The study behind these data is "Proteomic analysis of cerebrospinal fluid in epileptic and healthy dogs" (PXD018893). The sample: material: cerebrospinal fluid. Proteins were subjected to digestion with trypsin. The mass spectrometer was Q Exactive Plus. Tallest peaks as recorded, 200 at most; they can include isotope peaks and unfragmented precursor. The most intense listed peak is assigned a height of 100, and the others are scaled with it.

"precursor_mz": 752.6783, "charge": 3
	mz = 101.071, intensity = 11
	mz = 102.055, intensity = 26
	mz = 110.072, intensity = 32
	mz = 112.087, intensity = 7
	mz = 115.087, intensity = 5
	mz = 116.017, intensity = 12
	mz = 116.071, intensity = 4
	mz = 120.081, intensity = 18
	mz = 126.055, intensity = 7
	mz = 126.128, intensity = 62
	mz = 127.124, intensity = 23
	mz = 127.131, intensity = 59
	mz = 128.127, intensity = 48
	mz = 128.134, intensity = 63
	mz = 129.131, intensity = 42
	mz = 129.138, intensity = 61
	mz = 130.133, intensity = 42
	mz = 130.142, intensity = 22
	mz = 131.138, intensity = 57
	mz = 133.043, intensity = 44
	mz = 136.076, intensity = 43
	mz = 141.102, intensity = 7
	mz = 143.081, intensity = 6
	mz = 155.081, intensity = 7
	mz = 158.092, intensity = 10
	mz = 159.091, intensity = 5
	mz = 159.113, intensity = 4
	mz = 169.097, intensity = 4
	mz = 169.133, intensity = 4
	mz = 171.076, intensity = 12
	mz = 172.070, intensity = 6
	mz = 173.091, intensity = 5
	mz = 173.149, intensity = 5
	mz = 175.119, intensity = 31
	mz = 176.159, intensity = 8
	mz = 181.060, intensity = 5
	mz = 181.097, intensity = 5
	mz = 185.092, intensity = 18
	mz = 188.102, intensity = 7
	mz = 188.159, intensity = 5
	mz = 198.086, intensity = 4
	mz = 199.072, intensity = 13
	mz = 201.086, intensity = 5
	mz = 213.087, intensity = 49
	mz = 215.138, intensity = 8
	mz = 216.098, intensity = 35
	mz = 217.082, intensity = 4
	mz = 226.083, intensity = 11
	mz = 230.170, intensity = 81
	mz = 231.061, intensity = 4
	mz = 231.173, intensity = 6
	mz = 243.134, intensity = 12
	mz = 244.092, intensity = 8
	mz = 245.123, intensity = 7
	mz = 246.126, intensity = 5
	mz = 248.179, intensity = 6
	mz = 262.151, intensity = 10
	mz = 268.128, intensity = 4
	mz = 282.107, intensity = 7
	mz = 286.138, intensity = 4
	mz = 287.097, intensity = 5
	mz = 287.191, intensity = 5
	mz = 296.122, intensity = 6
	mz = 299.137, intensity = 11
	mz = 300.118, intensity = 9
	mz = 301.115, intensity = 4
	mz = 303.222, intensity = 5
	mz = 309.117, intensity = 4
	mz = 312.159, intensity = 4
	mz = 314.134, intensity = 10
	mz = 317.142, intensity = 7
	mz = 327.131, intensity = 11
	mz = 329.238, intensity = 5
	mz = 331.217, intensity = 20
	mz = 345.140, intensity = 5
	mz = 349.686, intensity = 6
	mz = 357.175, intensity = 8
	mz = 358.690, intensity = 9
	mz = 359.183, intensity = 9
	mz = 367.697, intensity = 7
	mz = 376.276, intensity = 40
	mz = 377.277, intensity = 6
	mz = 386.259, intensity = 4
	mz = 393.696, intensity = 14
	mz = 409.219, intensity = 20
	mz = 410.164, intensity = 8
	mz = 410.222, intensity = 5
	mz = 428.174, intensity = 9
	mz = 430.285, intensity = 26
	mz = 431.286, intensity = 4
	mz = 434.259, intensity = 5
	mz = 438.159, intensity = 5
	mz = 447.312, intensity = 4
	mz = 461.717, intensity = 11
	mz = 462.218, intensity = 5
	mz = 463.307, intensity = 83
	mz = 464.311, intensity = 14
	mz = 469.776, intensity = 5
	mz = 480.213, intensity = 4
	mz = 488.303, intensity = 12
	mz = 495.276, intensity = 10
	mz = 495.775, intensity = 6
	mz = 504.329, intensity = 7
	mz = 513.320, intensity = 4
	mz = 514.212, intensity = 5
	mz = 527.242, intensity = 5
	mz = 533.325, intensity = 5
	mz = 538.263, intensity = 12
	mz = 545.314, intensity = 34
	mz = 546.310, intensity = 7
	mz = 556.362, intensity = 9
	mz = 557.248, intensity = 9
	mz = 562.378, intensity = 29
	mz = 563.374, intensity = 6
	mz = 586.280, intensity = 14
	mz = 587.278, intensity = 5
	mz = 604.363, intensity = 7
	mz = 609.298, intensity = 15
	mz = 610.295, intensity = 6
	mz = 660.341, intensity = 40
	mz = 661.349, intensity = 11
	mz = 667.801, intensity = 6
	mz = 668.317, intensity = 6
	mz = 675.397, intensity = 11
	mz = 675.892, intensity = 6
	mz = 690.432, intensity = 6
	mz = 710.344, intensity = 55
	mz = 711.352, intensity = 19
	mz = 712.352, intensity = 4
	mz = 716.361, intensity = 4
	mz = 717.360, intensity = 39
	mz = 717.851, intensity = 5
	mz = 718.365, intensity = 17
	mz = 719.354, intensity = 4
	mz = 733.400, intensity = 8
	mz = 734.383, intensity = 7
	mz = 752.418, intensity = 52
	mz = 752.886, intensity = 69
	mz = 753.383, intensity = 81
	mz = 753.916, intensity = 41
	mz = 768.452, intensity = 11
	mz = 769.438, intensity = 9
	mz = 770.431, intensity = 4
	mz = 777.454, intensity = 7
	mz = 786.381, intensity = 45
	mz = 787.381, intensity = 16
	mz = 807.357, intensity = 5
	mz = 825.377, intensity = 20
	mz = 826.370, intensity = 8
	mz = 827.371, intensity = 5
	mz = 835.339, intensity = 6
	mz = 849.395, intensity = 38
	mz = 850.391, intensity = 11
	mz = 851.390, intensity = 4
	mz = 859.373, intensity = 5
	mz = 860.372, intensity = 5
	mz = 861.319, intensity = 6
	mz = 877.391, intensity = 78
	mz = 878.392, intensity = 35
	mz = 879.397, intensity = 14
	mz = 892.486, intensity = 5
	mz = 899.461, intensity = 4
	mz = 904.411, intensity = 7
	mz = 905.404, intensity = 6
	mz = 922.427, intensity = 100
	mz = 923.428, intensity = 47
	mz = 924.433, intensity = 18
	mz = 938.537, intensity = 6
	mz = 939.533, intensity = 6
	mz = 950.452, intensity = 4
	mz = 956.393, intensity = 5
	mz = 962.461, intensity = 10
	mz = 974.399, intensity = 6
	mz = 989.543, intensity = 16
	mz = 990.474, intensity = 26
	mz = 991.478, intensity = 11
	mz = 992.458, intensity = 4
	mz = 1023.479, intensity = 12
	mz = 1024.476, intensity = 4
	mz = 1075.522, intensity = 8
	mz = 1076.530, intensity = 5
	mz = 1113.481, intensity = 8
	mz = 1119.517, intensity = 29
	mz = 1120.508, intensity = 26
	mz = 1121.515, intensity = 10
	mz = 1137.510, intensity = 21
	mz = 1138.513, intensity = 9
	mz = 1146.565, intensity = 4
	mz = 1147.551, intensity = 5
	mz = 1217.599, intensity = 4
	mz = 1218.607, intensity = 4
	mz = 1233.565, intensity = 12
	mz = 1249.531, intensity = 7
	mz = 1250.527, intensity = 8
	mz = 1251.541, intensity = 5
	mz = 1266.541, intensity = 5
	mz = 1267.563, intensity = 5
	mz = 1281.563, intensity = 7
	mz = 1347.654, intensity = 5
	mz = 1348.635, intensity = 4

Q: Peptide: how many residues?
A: Residue count: 18.

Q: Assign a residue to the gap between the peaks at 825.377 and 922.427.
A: Measured gap 97.050 versus residue mass 97.053: a match to proline (P).

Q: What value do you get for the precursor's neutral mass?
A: Taking the proton mass 1.00728 off the m/z and then multiplying by 3 gives 2255.013 Da.

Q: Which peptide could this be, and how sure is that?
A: [TMT6plex]-TVDDGC[Carbamidomethyl]LENTPDTAEFSR
Confidence: almost certain
Lower-ranked matches: none

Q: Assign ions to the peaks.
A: imm(E) at 102.055, imm(R-NH3) at 112.087, imm(F) at 120.081, reporter ion at 126.128, reporter ion at 127.124, reporter ion at 127.131, reporter ion at 128.127, reporter ion at 128.134, reporter ion at 129.131, reporter ion at 129.138, reporter ion at 130.133, reporter ion at 130.142, reporter ion at 131.138, imm(C(cam)) at 133.043, y(1)-NH3 at 158.092, y(1) at 175.119, cleaved tag at 230.170, cleaved tag M+1 at 231.173, y(2)-NH3 at 245.123, y(2) at 262.151, int TPD-H2O at 296.122, a(1) at 303.222, int TPD at 314.134, int ENT-H2O at 327.131, b(1) at 331.217, int ENT at 345.140, int LEN at 357.175, y(3) at 409.219, y(3) M+1 at 410.222, int NTPD at 428.174, b(2) at 430.285, b(2) M+1 at 431.286, y(8) 2+ at 461.717, y(8) 2+ M+1 at 462.218, int PDTAE at 514.212, y(4) at 538.263, b(3) at 545.314, y(5) at 609.298, b(4) at 660.341, b(4) M+1 at 661.349, y(6) at 710.344, y(6) M+1 at 711.352, y(6) M+2 at 712.352, b(5) at 717.360, b(5) M+1 at 718.365, y(7)-H2O at 807.357, y(7) at 825.377, a(6) at 849.395, a(6) M+1 at 850.391, a(6) M+2 at 851.390, b(6)-H2O at 859.373, b(6)-H2O M+1 at 860.372, b(6) at 877.391, b(6) M+1 at 878.392, b(6) M+2 at 879.397, y(8)-H2O at 904.411, y(8) at 922.427, y(8) M+1 at 923.428, y(8) M+2 at 924.433, b(7) at 990.474, b(7) M+1 at 991.478, y(9) at 1023.479, y(9) M+1 at 1024.476, b(8) at 1119.517, y(10) at 1137.510, y(10) M+1 at 1138.513, b(9) at 1233.565, y(11)-NH3 at 1249.531, y(11)-NH3 M+1 at 1250.527, y(11)-NH3 M+2 at 1251.541

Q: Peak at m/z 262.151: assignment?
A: m/z: 262.151 | Ion: y(2) | Description: the last 2 residues (SR), charge 1+